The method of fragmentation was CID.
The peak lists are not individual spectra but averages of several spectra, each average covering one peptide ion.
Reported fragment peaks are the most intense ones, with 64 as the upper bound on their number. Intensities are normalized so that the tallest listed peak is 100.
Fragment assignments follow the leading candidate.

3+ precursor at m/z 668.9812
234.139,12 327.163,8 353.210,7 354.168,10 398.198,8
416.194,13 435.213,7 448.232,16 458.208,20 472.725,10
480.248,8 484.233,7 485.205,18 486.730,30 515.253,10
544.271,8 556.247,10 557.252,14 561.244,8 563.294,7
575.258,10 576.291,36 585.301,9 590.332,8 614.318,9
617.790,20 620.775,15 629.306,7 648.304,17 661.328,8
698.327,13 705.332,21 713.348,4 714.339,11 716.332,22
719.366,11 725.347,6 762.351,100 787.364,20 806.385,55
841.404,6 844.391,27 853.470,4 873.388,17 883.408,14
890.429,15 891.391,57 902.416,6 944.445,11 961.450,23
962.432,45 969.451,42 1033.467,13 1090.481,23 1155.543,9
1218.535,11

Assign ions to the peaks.
mz,ion
234.139,y2
448.232,y4
576.291,y6
705.332,y7
762.351,y8
891.391,y9
962.432,y10
1033.467,y11
1090.481,y12
1218.535,y14
416.194,b5
716.332,b9
787.364,b10
844.391,b11
873.388,y9-H2O
485.205,b6-H2O
556.247,b7-H2O
698.327,b9-H2O

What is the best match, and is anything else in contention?
AAMAASAAAAGAGAAEGEGAVDSK - high